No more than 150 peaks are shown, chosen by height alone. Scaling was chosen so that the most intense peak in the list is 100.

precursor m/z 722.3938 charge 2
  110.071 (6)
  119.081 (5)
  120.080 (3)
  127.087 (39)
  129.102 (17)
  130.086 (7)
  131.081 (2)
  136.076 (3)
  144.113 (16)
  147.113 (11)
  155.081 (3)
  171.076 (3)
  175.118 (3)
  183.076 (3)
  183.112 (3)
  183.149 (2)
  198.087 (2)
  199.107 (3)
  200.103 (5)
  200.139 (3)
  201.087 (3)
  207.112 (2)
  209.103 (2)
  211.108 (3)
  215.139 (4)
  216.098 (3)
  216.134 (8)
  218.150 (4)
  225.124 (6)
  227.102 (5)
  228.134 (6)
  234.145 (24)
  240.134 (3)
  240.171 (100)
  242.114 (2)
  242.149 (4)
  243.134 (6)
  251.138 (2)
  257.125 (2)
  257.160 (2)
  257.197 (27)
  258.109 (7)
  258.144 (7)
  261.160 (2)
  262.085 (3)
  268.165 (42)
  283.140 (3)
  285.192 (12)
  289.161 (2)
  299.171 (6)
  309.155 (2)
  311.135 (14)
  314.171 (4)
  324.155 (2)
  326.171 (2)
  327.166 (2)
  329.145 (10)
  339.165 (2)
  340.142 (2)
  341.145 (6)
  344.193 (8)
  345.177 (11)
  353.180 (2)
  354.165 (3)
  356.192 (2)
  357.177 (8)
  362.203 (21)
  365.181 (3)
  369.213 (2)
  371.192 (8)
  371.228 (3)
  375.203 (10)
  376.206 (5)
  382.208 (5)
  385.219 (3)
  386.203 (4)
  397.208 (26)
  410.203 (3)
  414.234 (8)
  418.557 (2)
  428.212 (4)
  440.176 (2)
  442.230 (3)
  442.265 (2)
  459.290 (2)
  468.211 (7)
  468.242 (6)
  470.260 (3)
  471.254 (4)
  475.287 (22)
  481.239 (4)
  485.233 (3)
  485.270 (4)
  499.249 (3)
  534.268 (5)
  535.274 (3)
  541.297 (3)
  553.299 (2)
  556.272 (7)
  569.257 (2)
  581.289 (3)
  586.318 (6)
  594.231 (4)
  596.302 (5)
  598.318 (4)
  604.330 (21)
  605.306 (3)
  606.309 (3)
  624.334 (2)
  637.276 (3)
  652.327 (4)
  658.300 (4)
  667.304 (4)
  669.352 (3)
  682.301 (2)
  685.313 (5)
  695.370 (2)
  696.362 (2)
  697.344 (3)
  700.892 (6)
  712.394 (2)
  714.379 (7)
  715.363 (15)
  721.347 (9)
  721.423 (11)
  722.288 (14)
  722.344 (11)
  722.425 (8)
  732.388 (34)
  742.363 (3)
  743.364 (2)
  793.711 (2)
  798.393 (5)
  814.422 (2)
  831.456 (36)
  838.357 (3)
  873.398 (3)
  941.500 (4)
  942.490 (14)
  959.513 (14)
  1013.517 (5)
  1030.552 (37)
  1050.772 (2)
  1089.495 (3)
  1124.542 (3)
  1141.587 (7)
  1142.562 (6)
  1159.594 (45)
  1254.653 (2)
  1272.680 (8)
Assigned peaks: 147.113 [y(1) +K] | 234.145 [y(2) +S] | 362.203 [y(3) +Q] | 475.287 [y(4) +L] | 604.330 [y(5) +E] | 732.388 [y(6) +Q] | 831.456 [y(7) +V] | 959.513 [y(8) +Q] | 1030.552 [y(9) +A] | 1159.594 [y(10) +E] | 1272.680 [y(11) +L] | 285.192 [b(2) +K(+43.01)L] | 414.234 [b(3) +E] | 485.270 [b(4) +A] | 712.394 [b(6) +QV] | 129.102 [y(1)-H2O] | 130.086 [y(1)-NH3] | 216.134 [y(2)-H2O] | 344.193 [y(3)-H2O] | 345.177 [y(3)-NH3] | 586.318 [y(5)-H2O] | 714.379 [y(6)-H2O] | 715.363 [y(6)-NH3] | 814.422 [y(7)-NH3] | 941.500 [y(8)-H2O] | 942.490 [y(8)-NH3] | 471.254 [y(8)-H2O^2+] | 1013.517 [y(9)-NH3] | 1141.587 [y(10)-H2O] | 1142.562 [y(10)-NH3] | 268.165 [b(2)-NH3] | 397.208 [b(3)-NH3] | 468.242 [b(4)-NH3] | 596.302 [b(5)-NH3] | 695.370 [b(6)-NH3] | 144.113 [a(1)] | 257.197 [a(2)] | 183.076 [internal-EA-H2O] | 198.087 [internal-QS-H2O] | 200.103 [internal-AQ] | 200.139 [internal-QV-CO] | 201.087 [internal-EA] | 215.139 [internal-LE-CO] | 216.098 [internal-QS] | 225.124 [internal-LE-H2O] | 228.134 [internal-QV] | 242.149 [internal-LQ] | 243.134 [internal-LE] | 258.109 [internal-QE] | 299.171 [internal-AQV] | 311.135 [internal-EAQ-H2O] | 314.171 [internal-LEA] | 329.145 [internal-EAQ] | 339.165 [internal-VQE-H2O] | 353.180 [internal-QEL-H2O] | 356.192 [internal-QVQ] | 357.177 [internal-VQE] | 371.192 [internal-QEL] | 428.212 [internal-EAQV] | 442.230 [internal-LEAQ] | 470.260 [internal-VQEL] | 485.233 [internal-QVQE] | 499.249 [internal-QELQ]
Proposed peptide: K(+43.01)LEAQVQELQSK
Certainty: 0.70
Other candidates: (+43.01)-KLEAQVQELQSK, 0.30
From protein: Myosin-11 (MYH11, P35749)
Protein's organism: Homo sapiens
Neutral mass: 1442.773 Da

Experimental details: Source species: Homo sapiens. Recorded for this sample: clinical group: histologically normal; time: adult; material: urinary bladder; extract: basic reversed-phase peptide fractionation; method: basic reversed-phase fractionation, LTQ Orbitrap Elite; fraction: 01. Protease used: trypsin. The experiment used HCD for fragmentation.